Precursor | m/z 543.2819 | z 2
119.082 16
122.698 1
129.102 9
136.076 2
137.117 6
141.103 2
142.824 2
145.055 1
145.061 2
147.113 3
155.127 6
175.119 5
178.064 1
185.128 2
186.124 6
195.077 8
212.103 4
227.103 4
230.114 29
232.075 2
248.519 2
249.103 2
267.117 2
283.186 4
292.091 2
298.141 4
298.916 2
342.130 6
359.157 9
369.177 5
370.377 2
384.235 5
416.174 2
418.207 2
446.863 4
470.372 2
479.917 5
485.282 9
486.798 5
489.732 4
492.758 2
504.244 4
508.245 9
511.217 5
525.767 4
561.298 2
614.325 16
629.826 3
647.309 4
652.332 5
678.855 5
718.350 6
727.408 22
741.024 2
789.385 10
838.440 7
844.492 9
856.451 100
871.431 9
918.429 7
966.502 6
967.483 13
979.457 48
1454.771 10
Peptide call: TQELETTQK(+8), probability 0.99
Theoretical neutral mass: 1084.5492 Da
Backbone bonds with an ion: 8 of 8
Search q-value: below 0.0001
Protein: Kinesin-like protein KIF11 (KIF11, P52732)
Location: 458-466
Species: Homo sapiens
Fragment matches:
* 137.117 = y1-18
* 155.127 = y1
* 212.103 = b2-18
* 230.114 = b2
* 283.186 = y2
* 342.130 = b3-17
* 359.157 = b3
* 384.235 = y3
* 485.282 = y4
* 492.758 = y8^2+
* 614.325 = y5
* 727.408 = y6
* 838.440 = y7-18
* 856.451 = y7
* 966.502 = y8-18
* 967.483 = y8-17

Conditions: This sample is of Homo sapiens origin. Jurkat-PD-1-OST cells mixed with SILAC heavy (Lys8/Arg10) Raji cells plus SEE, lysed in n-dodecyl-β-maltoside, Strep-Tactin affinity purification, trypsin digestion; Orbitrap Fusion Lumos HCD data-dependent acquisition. The sample: strain: Jurkat T cells with heavy-labelled Raji B cells; material: PD-1-OST affinity-purified complexes from cell lysate; extract: Strep-Tactin affinity purification. Proteolytic enzyme: trypsin. Source instrument: Orbitrap Fusion Lumos. These are deconvoluted peaks, so an ion of higher charge, the precursor included, can appear at its 1+ m/z.